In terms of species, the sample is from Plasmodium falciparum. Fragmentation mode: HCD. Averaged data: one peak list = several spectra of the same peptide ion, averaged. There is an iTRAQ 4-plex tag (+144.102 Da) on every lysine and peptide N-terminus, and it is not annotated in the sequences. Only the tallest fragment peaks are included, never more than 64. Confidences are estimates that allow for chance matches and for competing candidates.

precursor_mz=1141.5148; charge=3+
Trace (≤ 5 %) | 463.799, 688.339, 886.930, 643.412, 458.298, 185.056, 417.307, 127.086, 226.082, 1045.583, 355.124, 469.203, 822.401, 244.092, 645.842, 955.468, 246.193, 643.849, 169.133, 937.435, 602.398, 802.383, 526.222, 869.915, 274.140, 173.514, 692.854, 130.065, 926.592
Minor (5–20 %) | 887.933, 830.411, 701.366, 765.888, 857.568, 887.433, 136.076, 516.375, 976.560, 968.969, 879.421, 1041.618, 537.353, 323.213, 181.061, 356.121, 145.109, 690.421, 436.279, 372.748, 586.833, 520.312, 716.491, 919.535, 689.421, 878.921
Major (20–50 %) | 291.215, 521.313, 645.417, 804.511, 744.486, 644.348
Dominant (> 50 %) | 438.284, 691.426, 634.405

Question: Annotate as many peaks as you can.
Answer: y2 = 438.284 | y5 = 691.426 | y4 = 634.405 | y1 = 291.215 | b7-98^2 = 521.313 | b3 = 645.417 | y6 = 804.511 | b4 = 744.486 | b9-98^2 = 644.348 | b13-98^2+i = 887.933 | b12-98^2 = 830.411 | b10-98^2 = 701.366 | b11-98^2 = 765.888 | b5 = 857.568 | b13-98^2 = 887.433 | immonium Y = 136.076 | b2 = 516.375 | y8 = 976.560 | b14-98^2 = 968.969 | b7-98 = 1041.618 | y3 = 537.353 | b3^2 = 323.213 | tag ion = 145.109 | b4^2 = 372.748 | b8-98^2 = 586.833 | a4 = 716.491 | y7 = 919.535 | b6-98^2 = 463.799 | b1 = 417.307 | NE-18 internal = 226.082 | y9-98 = 1045.583 | NE internal = 244.092 | y11-98^2 = 645.842 | b6-98 = 926.592

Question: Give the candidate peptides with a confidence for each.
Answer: KVEVLS(ph)DMDNEENYMNS(ph)GDLGPVFK
Chance of being right: 98%

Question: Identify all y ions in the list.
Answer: y1, y2, y3, y4, y5, y6, y7 and y8.